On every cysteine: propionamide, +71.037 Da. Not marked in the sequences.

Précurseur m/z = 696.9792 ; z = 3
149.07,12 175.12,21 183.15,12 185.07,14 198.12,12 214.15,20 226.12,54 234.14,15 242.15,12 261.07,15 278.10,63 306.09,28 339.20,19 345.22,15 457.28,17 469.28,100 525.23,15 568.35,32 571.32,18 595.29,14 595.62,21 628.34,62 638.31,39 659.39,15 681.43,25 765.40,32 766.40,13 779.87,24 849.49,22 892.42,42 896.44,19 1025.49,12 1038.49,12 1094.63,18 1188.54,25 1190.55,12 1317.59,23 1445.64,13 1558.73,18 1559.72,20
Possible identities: {"MCPQLQQ[Deamidated]YEMHGPEGLR": "strong, 90%", "MCPQLQ[Deamidated]QYEMHGPEGLR": "very weak, 5%"}
Calculated monoisotopic mass: 2087.9227 Da; Error: -3.3 ppm; Explained intensity: 60%; Backbone bonds with an ion: 12 of 16; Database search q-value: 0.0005; Order not fixed by the main ion series: M1-C2, P3-Q4, P13-E14, G15-L16
Fragment annotation, assuming the first: 175.12 is y1 | 198.12 is PQ-CO internal | 214.15 is QL-CO internal | 226.12 is PQ internal | 242.15 is QL internal | 278.10 is a2 | 306.09 is b2 | 339.20 is PQL internal | 345.22 is y3 | 571.32 is y5 | 595.29 is y15+++ | 595.62 is y15+++ 13C | 628.34 is y6 | 765.40 is y7 | 779.87 is y13++ | 892.42 is y15++ | 896.44 is y8 | 1025.49 is y9 | 1188.54 is y10 | 1317.59 is y11 | 1445.64 is y12 | 1558.73 is y13 | 1559.72 is y13 13C

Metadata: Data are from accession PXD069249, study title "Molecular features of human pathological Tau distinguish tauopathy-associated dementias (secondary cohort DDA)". Sample from Homo sapiens. Recorded for this sample: material: brain tissue, Brodmann area 39; extract: sarkosyl-insoluble fraction; clinical group: progressive supranuclear palsy. Protease used: trypsin. These are HCD spectra acquired on Q Exactive HF.